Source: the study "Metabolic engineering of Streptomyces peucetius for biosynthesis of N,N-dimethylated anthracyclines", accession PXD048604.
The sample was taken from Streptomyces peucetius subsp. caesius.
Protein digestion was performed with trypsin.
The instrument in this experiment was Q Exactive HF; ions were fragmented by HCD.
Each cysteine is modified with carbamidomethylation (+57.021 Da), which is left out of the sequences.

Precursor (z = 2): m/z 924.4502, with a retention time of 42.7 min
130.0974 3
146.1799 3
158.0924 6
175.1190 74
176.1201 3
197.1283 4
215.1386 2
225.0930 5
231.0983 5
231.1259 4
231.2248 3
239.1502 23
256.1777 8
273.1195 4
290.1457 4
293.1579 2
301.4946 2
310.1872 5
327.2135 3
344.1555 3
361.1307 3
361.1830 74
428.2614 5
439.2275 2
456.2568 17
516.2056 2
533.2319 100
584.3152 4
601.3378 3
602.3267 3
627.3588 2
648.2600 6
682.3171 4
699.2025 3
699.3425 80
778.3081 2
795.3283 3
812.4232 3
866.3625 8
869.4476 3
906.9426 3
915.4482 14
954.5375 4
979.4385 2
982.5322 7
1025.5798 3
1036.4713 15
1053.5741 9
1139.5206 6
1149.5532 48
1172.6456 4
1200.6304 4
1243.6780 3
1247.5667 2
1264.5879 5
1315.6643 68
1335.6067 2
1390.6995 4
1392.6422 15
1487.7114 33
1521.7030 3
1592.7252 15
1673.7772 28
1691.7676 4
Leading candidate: VRAEGADLGLAFDGDADR
Match probability: 0.99
Other possibilities: none found
Formula: C77H122N24O29; Explained intensity: 91%; Backbone bonds with an ion: 15 of 17; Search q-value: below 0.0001; From protein: Phosphomannomutase/phosphoglucomutase (OGH68_13780, A0ABY6I626); Residues: 231-248; Precursor neutral mass: 1846.886 Da; Residues whose order the peaks leave open: V1-R2, G14-D15
Peak assignments:
130.0974 3 ?
146.1799 3 ?
158.0924 6 y(1)-NH3
175.1190 74 y(1)
176.1201 3 y(1) M+1
197.1283 4 ?
215.1386 2 ?
225.0930 5 ?
231.0983 5 ?
231.1259 4 ?
231.2248 3 ?
239.1502 23 b(2)-NH3
256.1777 8 b(2)
273.1195 4 y(2)-NH3
290.1457 4 y(2)
293.1579 2 ?
301.4946 2 ?
310.1872 5 b(3)-NH3
327.2135 3 b(3)
344.1555 3 y(3)-NH3
361.1307 3 ?
361.1830 74 y(3)
428.2614 5 a(4)
439.2275 2 b(4)-NH3
456.2568 17 b(4)
516.2056 2 y(5)-NH3
533.2319 100 y(5)
584.3152 4 b(6)
601.3378 3 ?
602.3267 3 ?
627.3588 2 ?
648.2600 6 y(6)
682.3171 4 b(7)-NH3
699.2025 3 ?
699.3425 80 b(7)
778.3081 2 y(7)-NH3
795.3283 3 y(7)
812.4232 3 b(8)
866.3625 8 y(8)
869.4476 3 b(9)
906.9426 3 ?
915.4482 14 precursor-H2O(2+)
954.5375 4 a(10)
979.4385 2 y(9)
982.5322 7 b(10)
1025.5798 3 a(11)
1036.4713 15 y(10)
1053.5741 9 b(11)
1139.5206 6 ?
1149.5532 48 y(11)
1172.6456 4 a(12)
1200.6304 4 b(12)
1243.6780 3 ?
1247.5667 2 y(12)-NH3
1264.5879 5 y(12)
1315.6643 68 b(13)
1335.6067 2 y(13)
1390.6995 4 ?
1392.6422 15 y(14)
1487.7114 33 b(15)
1521.7030 3 ?
1592.7252 15 y(16)
1673.7772 28 b(17)
1691.7676 4 ?